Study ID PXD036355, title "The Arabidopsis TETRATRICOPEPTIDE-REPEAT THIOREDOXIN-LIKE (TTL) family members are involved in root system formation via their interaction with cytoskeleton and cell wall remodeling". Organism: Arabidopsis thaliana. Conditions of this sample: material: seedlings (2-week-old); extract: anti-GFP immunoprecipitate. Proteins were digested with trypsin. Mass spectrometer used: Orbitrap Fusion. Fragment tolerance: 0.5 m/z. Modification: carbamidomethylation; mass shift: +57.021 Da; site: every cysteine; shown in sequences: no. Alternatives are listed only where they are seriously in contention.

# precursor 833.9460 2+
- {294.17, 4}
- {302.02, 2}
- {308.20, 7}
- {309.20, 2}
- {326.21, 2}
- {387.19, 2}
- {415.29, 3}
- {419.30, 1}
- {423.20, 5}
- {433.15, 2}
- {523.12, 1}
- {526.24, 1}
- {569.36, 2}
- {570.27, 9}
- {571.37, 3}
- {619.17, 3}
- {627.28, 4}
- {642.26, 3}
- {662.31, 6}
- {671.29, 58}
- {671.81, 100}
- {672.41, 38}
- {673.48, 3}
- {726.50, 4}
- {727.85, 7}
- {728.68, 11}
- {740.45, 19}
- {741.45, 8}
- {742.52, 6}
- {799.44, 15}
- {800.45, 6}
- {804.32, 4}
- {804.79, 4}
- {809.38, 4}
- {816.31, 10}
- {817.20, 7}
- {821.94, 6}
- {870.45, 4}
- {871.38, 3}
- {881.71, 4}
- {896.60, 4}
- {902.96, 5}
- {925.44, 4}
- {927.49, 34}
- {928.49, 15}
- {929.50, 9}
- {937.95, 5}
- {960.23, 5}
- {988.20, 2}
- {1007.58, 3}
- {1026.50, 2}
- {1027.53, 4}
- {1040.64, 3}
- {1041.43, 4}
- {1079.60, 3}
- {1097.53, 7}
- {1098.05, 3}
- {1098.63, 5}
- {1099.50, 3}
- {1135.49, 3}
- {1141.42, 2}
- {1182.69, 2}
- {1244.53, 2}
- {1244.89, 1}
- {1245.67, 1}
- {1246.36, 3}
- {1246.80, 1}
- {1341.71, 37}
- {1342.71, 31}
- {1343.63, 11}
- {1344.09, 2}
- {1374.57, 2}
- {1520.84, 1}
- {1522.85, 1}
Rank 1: [Delta:H(2)C(2)]-VSIPFGIGAGTAFEFK (0.85)
Mods: an acetaldehyde adduct on the N-terminus
Precursor mass error: +0.5 ppm
Cleavages seen: 10 of 15
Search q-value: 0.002
Fragment matches:
ion	m/z
y2	294.17
b3-H2O	308.20
b3	326.21
y4 or b5	570.27
b6	627.28
y13^2	671.81
y14^2	727.85
b7	740.45
b7 M+1	741.45
y7	799.44
y7 M+1	800.45
y8	870.45
y8 M+1	871.38
b10	925.44
y9	927.49
y9 M+1	928.49
b11	1026.50
y10	1040.64
y13	1341.71
y13 M+1	1342.71
b15	1520.84